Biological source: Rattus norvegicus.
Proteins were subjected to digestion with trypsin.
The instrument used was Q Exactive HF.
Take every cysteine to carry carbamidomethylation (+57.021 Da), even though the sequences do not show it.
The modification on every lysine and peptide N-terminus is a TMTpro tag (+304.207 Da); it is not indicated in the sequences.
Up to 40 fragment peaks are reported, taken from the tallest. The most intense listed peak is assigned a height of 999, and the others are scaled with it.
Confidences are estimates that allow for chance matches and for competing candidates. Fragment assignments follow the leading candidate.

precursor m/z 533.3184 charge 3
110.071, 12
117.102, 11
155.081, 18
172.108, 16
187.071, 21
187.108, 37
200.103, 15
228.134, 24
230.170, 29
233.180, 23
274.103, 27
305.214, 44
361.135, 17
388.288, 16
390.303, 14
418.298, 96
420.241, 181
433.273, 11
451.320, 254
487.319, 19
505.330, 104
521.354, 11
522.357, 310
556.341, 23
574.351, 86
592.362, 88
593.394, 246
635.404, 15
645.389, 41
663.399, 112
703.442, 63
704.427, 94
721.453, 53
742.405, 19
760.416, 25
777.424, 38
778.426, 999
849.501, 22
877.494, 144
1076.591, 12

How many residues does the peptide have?
Length: 10 residues.

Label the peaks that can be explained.
451.320 y1, 522.357 y2, 593.394 y3, 721.453 y4, 418.298 b1, 505.330 b2, 592.362 b3, 663.399 b4, 778.426 b5, 877.494 b6, 1076.591 b8, 703.442 y4-H2O, 704.427 y4-NH3, 487.319 b2-H2O, 574.351 b3-H2O, 645.389 b4-H2O, 760.416 b5-H2O, 390.303 a1, 635.404 a4, 849.501 a6, 172.108 internal QA-CO, 187.071 internal AD, 200.103 internal QA, 228.134 internal VQ, 274.103 internal SAD, 361.135 internal SSAD, 305.214 cleaved tag

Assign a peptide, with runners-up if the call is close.
LSSADVQAAK
Posterior probability: 99%

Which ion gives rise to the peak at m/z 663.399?
The ion observed at m/z 663.399 is b4. It represents the first 4 residues (LSSA), charge 1+.

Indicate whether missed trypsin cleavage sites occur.
Missed cleavages: none.

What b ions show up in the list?
b1, b2, b3, b4, b5, b6 and b8.